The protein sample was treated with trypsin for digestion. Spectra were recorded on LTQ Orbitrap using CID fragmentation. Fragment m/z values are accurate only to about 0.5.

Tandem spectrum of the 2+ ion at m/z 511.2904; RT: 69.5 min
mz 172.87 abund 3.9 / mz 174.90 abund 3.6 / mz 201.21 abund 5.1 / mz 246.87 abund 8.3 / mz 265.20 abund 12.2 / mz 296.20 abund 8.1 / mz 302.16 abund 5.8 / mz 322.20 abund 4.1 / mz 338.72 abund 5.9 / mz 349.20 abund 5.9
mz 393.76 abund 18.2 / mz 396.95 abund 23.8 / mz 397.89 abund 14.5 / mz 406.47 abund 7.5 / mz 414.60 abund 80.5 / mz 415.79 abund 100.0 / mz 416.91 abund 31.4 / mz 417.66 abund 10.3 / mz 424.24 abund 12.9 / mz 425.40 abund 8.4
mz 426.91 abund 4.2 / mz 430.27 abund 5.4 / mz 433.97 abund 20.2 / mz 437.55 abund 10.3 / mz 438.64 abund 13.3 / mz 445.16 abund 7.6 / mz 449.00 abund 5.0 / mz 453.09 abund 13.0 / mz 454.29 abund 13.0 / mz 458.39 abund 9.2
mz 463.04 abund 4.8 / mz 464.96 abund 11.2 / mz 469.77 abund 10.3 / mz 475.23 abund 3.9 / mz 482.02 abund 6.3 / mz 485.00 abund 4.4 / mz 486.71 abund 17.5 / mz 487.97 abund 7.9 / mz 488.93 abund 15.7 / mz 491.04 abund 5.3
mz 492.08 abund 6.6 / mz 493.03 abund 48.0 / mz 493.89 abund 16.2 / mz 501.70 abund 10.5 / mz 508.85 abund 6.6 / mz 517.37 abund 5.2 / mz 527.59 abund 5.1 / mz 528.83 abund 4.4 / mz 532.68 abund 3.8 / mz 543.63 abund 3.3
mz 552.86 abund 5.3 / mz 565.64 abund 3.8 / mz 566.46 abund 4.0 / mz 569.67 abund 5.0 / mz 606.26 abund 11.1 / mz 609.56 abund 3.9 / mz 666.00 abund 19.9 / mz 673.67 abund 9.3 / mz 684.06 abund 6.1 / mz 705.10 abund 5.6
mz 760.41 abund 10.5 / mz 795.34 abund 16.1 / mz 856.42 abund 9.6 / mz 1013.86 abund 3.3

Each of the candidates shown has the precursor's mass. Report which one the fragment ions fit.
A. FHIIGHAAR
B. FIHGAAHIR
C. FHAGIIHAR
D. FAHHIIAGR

D.

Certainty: 85%
Ion assignments: y1 at 174.90; b4 2+ at 246.87; y5 2+ at 265.20; y4 at 415.79; y4 isotope at 416.91; b8 2+ at 424.24; y8 2+ at 437.55; a4 at 464.96; b4 at 493.03; b4 isotope at 493.89; b5 at 606.26; y6 at 666.00